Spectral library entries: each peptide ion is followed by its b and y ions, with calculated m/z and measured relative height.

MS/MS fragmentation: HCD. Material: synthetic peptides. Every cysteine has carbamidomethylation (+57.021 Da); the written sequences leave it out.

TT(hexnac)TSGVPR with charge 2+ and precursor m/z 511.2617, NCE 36
BEGIN PEAKS
(175.119, 11%) y1
(272.172, 56%) y2
(428.262, 33%) y4
(515.294, 55%) y5
(616.341, 100%) y6
END PEAKS

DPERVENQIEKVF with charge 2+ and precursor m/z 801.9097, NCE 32
BEGIN PEAKS
(166.086, 15%) y1
(265.155, 13%) y2
(393.250, 38%) y3
(420.696, 10%) b7^2
(484.725, 56%) b8^2
(498.231, 10%) b4
(522.292, 10%) y4
(541.267, 6%) b9^2
(597.299, 10%) b5
(605.789, 8%) b10^2
(669.836, 6%) b11^2
(719.370, 100%) b12^2
(726.342, 22%) b6
(744.396, 91%) y12^2
(840.385, 21%) b7
(968.443, 61%) b8
(1081.527, 64%) b9
(1210.570, 86%) b10
(1338.665, 11%) b11
END PEAKS

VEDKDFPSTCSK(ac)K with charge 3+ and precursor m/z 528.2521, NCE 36
BEGIN PEAKS
(147.113, 18%) y1
(229.118, 37%) b2
(282.644, 7%) y4^2
(317.218, 53%) y2
(333.168, 5%) y5^2
(344.145, 7%) b3
(367.671, 3%) b6^2
(404.250, 69%) y3
(416.198, 3%) b7^2
(425.210, 19%) y7^2
(472.240, 6%) b4
(510.238, 1%) b9^2
(564.281, 85%) y4
(587.267, 33%) b5
(590.253, 5%) b10^2
(620.306, 9%) y10^2
(665.329, 77%) y5
(677.819, 9%) y11^2
(734.336, 64%) b6
(742.340, 6%) y12^2
(752.361, 80%) y6
(831.388, 24%) b7
(849.413, 100%) y7
(918.420, 2%) b8
(996.482, 25%) y8
(1111.509, 17%) y9
END PEAKS

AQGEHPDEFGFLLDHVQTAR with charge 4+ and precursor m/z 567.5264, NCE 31
BEGIN PEAKS
(175.119, 12%) y1
(200.103, 34%) b2
(246.156, 5%) y2
(257.124, 2%) b3
(347.204, 10%) y3
(356.198, 41%) y6^2
(413.712, 27%) y7^2
(470.254, 34%) y8^2
(475.262, 39%) y4
(506.212, 2%) b9^2
(523.226, 10%) b5
(526.796, 42%) y9^2
(565.258, 2%) b15^3
(574.331, 41%) y5
(582.293, 23%) y15^3
(600.330, 17%) y10^2
(627.980, 31%) y16^3
(628.841, 51%) y11^2
(690.001, 100%) y18^3
(702.375, 18%) y12^2
(711.390, 34%) y6
(721.341, 12%) b13^2
(732.687, 4%) y19^3
(735.306, 2%) b7
(766.896, 16%) y13^2
(824.410, 16%) y14^2
(826.417, 52%) y7
(864.348, 7%) b8
(872.936, 98%) y15^2
(939.501, 34%) y8
(1011.417, 1%) b9
(1034.498, 4%) y18^2
(1052.585, 11%) y9
(1068.438, 7%) b10
(1199.653, 4%) y10
(1215.506, 5%) b11
(1256.675, 6%) y11
END PEAKS